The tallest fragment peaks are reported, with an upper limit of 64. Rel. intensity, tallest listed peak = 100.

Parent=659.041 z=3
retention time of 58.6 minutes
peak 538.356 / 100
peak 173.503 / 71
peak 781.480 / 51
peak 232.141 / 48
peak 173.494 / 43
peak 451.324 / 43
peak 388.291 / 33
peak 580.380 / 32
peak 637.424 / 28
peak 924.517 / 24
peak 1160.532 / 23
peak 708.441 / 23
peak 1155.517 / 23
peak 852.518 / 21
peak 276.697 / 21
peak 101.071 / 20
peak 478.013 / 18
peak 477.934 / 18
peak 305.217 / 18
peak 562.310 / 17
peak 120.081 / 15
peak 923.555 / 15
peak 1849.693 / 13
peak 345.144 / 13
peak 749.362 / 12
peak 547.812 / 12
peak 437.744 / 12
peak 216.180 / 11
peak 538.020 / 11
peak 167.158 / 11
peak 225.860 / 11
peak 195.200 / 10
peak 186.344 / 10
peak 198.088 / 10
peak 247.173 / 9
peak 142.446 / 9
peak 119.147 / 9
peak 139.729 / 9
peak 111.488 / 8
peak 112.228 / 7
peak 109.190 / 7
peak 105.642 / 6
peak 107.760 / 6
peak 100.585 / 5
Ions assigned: {"y(1) +K[TMTpro]": 451.324, "y(2) +S": 538.356, "y(3) +V": 637.424, "y(5) +GS": 781.480, "y(6) +A": 852.518, "y(7) +A": 923.555, "b(2) +K[TMTpro]F": 580.380, "b(3) +Q": 708.441, "b(5) +SE": 924.517, "b(7)²⁺ +QA": 562.310, "internal QSE": 345.144, "Q immonium": 101.071, "F immonium": 120.081, "intact tag": 305.217}
Suggested sequence: K[TMTpro]FQSEQAAGSVSK[TMTpro]
Reliability: 0.90
Other candidates: [TMTpro]-KFQSEQAAGSVSK[TMTpro] (0.05)
The fragments leave the site open.
Elemental formula: C74[13C]14H145N19[15N]4O27
Matched intensity: 46%
Cleavages seen: 9 of 12
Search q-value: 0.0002
Protein match: Mitochondrial fission 1 protein (Fis1, Q9CQ92)
Protein's organism: Mus musculus
Measured neutral mass: 1974.101 Da
Order not shown by the fragments: K1-F2, S4-E5, G9-S10

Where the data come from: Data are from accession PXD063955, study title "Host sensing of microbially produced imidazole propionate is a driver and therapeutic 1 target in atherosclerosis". The sample comes from Mus musculus. The proteins were cleaved with trypsin. Fragment spectra were generated by HCD and measured on Orbitrap Fusion.